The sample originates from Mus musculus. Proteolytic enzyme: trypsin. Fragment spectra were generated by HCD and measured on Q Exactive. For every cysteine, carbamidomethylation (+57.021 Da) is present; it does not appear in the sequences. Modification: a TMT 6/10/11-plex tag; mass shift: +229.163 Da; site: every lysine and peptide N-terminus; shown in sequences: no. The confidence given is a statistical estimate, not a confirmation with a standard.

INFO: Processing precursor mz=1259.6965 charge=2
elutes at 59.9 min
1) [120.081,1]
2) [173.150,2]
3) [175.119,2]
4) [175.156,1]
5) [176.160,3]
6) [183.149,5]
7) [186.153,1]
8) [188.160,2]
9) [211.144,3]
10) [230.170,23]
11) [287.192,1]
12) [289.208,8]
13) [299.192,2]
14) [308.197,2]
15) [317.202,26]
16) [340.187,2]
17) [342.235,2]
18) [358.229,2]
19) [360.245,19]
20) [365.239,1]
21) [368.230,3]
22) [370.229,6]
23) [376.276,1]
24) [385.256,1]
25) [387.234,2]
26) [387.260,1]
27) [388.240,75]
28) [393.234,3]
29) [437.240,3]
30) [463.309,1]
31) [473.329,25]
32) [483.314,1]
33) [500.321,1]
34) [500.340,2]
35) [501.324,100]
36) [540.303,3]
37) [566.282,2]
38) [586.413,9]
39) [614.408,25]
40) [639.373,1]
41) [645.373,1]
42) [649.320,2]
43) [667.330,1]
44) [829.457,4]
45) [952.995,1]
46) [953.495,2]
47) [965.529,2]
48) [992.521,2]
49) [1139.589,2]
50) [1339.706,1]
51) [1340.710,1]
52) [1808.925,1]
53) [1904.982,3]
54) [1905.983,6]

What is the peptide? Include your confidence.
  SALIPPLEETVFYPSPYPIR: confident

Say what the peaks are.
- y1+, 175.119
- y3+, 385.256
- y5+, 645.373
- y7+, 829.457
- y8+, 992.521
- y9+, 1139.589
- y11+, 1339.706
- y16+, 1904.982
- y16++, 952.995
- b1+, 317.202
- b2+, 388.240
- b3+, 501.324
- b4+, 614.408
- y3-NH3+, 368.230
- b2-H2O+, 370.229
- b3-H2O+, 483.314
- a1+, 289.208
- a2+, 360.245
- a3+, 473.329
- a4+, 586.413
- internal IP-CO, 183.149
- internal IP, 211.144
- internal IPP, 308.197
- internal PLE, 340.187
- internal PPLE, 437.240
- internal PPLEE, 566.282
- internal PPLEET, 667.330
- immonium F, 120.081
- whole tag, 230.170
- y16++ 13C, 953.495
- y11+ 13C, 1340.710
- y16+ 13C, 1905.983

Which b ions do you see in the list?
b1, b2, b3 and b4.

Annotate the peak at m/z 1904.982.
m/z 1904.982, ion y16+, the last 16 residues (PPLEETVFYPSPYPIR), charge 1+.

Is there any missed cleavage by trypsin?
No.